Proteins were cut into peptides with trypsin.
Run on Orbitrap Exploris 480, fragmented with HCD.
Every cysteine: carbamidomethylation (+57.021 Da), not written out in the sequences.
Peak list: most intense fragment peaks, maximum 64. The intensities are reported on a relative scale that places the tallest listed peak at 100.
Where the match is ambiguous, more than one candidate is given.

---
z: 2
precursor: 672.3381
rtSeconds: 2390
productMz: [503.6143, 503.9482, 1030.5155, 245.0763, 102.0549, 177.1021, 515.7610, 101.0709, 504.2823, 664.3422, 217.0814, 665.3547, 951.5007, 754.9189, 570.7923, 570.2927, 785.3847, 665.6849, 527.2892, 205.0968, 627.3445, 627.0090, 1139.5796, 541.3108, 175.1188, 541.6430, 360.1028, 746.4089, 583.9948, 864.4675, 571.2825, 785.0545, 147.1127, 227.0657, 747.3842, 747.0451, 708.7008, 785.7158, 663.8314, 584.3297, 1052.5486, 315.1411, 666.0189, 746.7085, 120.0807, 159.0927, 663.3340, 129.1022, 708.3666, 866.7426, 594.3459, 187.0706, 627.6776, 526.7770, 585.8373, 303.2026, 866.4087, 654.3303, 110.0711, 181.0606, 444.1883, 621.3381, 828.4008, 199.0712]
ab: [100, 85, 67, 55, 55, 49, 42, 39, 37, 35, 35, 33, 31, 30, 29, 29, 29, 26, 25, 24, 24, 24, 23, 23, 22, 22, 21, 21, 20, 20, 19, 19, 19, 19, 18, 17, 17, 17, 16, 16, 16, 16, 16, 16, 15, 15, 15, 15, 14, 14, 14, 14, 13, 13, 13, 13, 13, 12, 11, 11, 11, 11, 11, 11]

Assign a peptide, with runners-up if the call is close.
  GFSTSSLHSHGVK 0.99

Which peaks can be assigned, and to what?
ion	m/z
Imm-H	110.0711
Imm-F	120.0807
y1-H2O+	129.1022
y1+	147.1127
a2+	177.1021
b2+	205.0968
y3+	303.2026
y10++	526.7770
y5+	527.2892
y11++	570.2927
y11++ isotope	570.7923
precursor-H2O++	663.3340
precursor-NH3++	663.8314
y8+	864.4675
y9+	951.5007
y10+	1052.5486
y11+	1139.5796

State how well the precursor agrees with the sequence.
The mass error is -1.0 ppm, as the calculated m/z is 672.3388.

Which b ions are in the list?
b2.